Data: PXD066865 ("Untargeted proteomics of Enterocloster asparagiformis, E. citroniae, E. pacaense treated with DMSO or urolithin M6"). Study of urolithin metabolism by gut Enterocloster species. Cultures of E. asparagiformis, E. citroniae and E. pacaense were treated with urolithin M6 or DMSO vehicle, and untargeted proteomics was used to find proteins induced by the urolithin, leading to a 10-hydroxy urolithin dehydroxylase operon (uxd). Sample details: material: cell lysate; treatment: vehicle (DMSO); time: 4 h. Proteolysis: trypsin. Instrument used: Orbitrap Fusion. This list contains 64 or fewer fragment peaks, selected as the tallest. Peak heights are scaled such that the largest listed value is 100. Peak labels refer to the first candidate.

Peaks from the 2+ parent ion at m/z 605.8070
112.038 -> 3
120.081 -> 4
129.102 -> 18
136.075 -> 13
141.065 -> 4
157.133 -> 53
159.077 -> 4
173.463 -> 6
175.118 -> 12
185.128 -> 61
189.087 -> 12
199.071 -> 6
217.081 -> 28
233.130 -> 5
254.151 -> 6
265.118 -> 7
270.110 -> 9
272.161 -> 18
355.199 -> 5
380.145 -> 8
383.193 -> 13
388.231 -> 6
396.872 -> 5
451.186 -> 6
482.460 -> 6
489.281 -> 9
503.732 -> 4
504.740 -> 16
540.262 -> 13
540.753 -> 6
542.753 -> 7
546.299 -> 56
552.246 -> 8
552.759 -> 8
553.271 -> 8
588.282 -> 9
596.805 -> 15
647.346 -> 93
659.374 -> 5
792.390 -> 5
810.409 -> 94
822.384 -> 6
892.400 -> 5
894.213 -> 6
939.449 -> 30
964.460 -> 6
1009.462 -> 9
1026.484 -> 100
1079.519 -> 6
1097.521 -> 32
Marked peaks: y1 +R (175.118), y3 +NV (388.231), y4 +T (489.281), y5 +G (546.299), y6 +T (647.346), y7 +Y (810.409), y8 +E (939.449), y9 +S (1026.484), y10 +A (1097.521), b2 +IA (185.128), b3 +S (272.161), y9-NH3 (1009.462), y9-H2O^2 (504.740), y10-H2O (1079.519), y10-H2O^2 (540.262), y10-NH3^2 (540.753), b3-H2O (254.151), b4-H2O (383.193), a2 (157.133), parent-H2O^2 (596.805), int AS-H2O (141.065), int AS (159.077), int SE-CO (189.087), int SE-H2O (199.071), int SE (217.081), int YT (265.118), int SEY (380.145), imm(Y) (136.075)
Shortlist:
#1 IASEYTGTNVR [0.99]
Calculated mass: 1209.5990 Da | Precursor mass error: +0.4 ppm | Backbone bonds with an ion: 9 of 10 | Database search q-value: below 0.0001 | Order not shown by the fragments: N9-V10